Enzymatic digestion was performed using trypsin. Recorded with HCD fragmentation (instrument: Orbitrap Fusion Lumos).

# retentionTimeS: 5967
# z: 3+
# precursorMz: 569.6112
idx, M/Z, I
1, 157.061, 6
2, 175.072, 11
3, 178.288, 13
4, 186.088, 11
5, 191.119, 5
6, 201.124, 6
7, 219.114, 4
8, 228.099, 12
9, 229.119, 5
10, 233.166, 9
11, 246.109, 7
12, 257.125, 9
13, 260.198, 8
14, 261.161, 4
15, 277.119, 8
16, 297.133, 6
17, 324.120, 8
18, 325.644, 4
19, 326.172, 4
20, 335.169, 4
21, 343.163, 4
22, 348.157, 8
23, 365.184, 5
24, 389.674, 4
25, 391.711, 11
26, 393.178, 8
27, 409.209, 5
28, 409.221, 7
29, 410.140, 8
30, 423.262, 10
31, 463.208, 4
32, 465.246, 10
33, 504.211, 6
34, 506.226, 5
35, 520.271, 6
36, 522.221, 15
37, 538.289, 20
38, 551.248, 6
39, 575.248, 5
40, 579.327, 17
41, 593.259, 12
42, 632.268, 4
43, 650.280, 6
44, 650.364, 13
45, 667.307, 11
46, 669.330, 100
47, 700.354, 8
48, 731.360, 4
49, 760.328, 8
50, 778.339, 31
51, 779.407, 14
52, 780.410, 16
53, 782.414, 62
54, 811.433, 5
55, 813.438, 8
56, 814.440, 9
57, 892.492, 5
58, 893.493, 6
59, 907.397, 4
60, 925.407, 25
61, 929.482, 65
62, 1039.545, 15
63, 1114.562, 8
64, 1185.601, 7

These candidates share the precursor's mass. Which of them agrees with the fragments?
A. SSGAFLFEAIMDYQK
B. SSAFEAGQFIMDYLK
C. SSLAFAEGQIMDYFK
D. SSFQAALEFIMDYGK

B, SSAFEAGQFIMDYLK.

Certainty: 0.99
Interpreted peaks: 260.198 = y2, 423.262 = y3, 538.289 = y4, 669.330 = y5, 335.169 = y5++, 782.414 = y6, 391.711 = y6++, 929.482 = y7, 465.246 = y7++, 1114.562 = y9, 1185.601 = y10, 731.360 = y12++, 175.072 = b2, 246.109 = b3, 393.178 = b4, 522.221 = b5, 593.259 = b6, 650.280 = b7, 778.339 = b8, 925.407 = b9, 157.061 = b2-H2O, 228.099 = b3-H2O, 504.211 = b5-H2O, 575.248 = b6-H2O, 632.268 = b7-H2O, 760.328 = b8-H2O, 907.397 = b9-H2O, 365.184 = a4, 186.088 = internal-GQ, 191.119 = internal-AF-CO, 219.114 = internal-AF, 233.166 = internal-FI-CO, 257.125 = internal-AGQ, 261.161 = internal-FI, 277.119 = internal-FE, 348.157 = internal-AFE, 410.140 = internal-MDY